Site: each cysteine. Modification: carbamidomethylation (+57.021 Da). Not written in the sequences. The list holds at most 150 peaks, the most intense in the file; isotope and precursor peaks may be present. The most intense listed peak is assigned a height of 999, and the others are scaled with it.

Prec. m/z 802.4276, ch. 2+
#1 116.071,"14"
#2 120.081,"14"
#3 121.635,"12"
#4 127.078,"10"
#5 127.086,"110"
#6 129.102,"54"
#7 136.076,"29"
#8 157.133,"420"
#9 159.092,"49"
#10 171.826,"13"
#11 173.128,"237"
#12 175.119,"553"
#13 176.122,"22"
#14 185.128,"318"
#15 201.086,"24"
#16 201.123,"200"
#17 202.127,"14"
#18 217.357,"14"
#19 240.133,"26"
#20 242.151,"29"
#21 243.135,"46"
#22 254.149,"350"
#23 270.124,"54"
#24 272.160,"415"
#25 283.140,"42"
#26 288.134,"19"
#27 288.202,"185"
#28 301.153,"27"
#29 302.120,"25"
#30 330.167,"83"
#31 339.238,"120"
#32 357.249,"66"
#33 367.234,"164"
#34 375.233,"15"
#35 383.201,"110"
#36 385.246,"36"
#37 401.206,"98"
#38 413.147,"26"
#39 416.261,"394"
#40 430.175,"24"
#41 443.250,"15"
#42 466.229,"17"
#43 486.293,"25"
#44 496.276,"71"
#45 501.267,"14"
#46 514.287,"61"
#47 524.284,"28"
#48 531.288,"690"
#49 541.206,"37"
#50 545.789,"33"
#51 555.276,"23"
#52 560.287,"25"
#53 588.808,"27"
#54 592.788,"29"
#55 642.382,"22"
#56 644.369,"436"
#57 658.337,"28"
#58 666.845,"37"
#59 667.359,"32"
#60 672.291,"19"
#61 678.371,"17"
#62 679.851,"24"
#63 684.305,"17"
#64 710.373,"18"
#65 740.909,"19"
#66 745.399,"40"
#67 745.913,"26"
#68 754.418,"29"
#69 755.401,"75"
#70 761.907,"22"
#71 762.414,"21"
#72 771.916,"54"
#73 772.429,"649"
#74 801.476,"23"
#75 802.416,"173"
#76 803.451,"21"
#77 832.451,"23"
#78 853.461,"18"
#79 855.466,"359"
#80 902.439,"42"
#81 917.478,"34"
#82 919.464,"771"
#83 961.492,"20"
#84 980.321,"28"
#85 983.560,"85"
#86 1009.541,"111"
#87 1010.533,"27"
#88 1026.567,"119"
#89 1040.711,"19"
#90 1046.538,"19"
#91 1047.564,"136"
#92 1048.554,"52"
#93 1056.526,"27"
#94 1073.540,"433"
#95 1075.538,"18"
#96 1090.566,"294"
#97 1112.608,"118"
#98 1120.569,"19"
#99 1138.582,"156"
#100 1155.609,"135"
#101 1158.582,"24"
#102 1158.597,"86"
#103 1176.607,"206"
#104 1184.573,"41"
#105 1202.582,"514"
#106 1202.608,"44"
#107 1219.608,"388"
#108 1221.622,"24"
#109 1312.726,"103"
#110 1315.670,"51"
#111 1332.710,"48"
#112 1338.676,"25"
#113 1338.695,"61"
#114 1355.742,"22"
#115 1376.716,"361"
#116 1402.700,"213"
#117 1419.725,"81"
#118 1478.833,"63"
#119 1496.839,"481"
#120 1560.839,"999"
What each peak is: y1 +R 175.119, y2 +I 288.202, y3 +Q 416.261, y4 +D 531.288, y5 +L 644.369, y6 +Q 772.429, y7 +M[+15.9949] 919.464, y8 +K[+43.0058] 1090.566, y8²⁺ 545.789, y9 +E 1219.608, y10²⁺ +I 666.845, y11 +S 1419.725, b2 +AL 185.128, b3 +S 272.160, b4 +I 385.246, b5 +E 514.287, y6-H2O 754.418, y6-NH3 755.401, y7-CH4SO 855.466, y7-NH3 902.439, y8-CH4SO 1026.567, y8-NH3 1073.540, y9-CH4SO 1155.609, y9-NH3 1202.582, y10-NH3 1315.670, y10-NH3²⁺ 658.337, y11-NH3 1402.700, b3-H2O 254.149, b4-H2O 367.234, b5-H2O 496.276, a2 157.133, a4 357.249, a5 486.293, int(LS-CO) 173.128, int(LS) 201.123, int(QL) 242.151, int(IE) 243.135, int(EK[+43.0058]-H2O) 283.140, int(EK[+43.0058]) 301.153, int(SIE) 330.167, int(LSIE) 443.250, int(SIEK[+43.0058]) 501.267, int(K[+43.0058]M[+15.9949]QL) 560.287, y1 M+1 176.122, int(LS) M+1 202.127
Sequence: ALSIEK[+43.0058]M[+15.9949]QLDQIR
Conf.: 90%
Other candidates: -
Theoretical neutral mass: 1602.8399 Da
Precursor error: +0.4 ppm
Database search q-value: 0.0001
Protein match: DNA-directed RNA polymerase subunit beta (rpoB, Q51561)
Position in protein: 950-962
Protein's organism: Pseudomonas aeruginosa
Measured neutral mass: 1602.841 Da
Order taken from the database: A1-L2

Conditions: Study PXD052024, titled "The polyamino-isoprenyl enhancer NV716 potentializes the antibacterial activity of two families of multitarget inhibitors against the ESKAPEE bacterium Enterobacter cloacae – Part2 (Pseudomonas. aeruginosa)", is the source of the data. organism=Pseudomonas aeruginosa BWHPSA046. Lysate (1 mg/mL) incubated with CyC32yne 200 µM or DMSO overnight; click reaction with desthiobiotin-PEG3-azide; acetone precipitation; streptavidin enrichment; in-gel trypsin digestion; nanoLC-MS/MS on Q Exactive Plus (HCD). Conditions of this sample: strain: PAO1; material: total cell lysate; extract: streptavidin enrichment of desthiobiotin-clicked proteins. Digestion was done with trypsin. Acquisition was done on Q Exactive Plus. Processing: isotope clusters collapsed and converted to charge 1; other peaks left as measured.